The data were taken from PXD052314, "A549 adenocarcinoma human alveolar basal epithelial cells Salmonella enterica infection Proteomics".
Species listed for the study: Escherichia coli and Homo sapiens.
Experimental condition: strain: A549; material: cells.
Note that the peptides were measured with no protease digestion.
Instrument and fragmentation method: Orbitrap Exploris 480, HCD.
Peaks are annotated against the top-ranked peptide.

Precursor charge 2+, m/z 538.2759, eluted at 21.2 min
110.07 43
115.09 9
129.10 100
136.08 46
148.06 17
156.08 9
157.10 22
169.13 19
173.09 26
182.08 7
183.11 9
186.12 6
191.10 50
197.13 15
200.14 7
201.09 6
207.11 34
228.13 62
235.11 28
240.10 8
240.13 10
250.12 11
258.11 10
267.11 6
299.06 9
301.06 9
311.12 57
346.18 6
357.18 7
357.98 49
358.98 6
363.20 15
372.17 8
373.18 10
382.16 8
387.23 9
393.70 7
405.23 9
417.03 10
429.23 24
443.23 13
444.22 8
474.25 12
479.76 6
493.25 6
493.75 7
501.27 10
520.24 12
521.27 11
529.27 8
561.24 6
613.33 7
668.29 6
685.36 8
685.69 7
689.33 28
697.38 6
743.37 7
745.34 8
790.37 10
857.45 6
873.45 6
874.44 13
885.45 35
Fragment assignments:
mz,ion
191.10,y2
387.23,y4
373.18,b3
501.27,b4
689.33,b6
393.70,b7++
885.45,b8
443.23,b8++
493.75,b9++
173.09,y2-H2O
685.36,y7-H2O
857.45,a8
529.27,precursor-H2O++
Suggested sequence: KDEKGMPVTA (confidence 99%)
Chemical formula: C45H78N12O16S
Calculated mass: 1074.5379 Da
Precursor mass error: -0.6 ppm
Intensity explained: 21%
Bond coverage: 6 of 9
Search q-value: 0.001
Measured neutral mass: 1074.537 Da